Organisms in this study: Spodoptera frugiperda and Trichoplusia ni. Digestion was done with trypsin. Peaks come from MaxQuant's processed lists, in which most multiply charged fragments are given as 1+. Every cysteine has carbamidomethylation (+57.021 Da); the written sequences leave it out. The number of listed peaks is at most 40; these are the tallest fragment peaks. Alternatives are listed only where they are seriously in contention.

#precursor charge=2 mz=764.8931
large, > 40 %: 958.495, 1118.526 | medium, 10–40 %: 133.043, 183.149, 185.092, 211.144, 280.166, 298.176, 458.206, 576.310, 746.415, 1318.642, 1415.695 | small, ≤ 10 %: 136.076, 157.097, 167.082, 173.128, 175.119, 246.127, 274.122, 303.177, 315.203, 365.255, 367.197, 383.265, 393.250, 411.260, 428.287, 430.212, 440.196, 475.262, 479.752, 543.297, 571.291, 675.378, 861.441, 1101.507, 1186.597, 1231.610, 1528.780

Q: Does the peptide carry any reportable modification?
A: No.

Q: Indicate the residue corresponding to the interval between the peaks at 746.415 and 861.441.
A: Here the gap is 115.026, a match for aspartate (D) with its residue mass of 115.027.

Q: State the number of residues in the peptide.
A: 15 residues.

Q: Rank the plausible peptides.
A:
- LPSLCPDAVTTAAGR (0.99)

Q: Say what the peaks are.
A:
  175.119 y1
  303.177 y3
  475.262 y5
  576.310 y6
  675.378 y7
  746.415 y8
  861.441 y9
  958.495 y10
  479.752 y10^2
  1118.526 y11
  1231.610 y12
  1318.642 y13
  1415.695 y14
  211.144 b2
  298.176 b3
  411.260 b4
  571.291 b5
  1101.507 y11-NH3
  280.166 b3-H2O
  393.250 b4-H2O
  183.149 a2
  383.265 a4
  543.297 a5
  1528.780 precursor
  157.097 int(PS-CO)
  167.082 int(PS-H2O)
  185.092 int(PS)
  246.127 int(LC-CO)
  274.122 int(LC)
  458.206 int(PSLC)
  133.043 immonium C(cam)

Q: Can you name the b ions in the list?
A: b2, b3, b4 and b5.

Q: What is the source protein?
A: Ubiquitin conjugation factor E4 B (LOC118272028, A0A9R0DM84, Spodoptera frugiperda), residues 514 to 528; the same sequence is also encoded elsewhere (other genes: 1).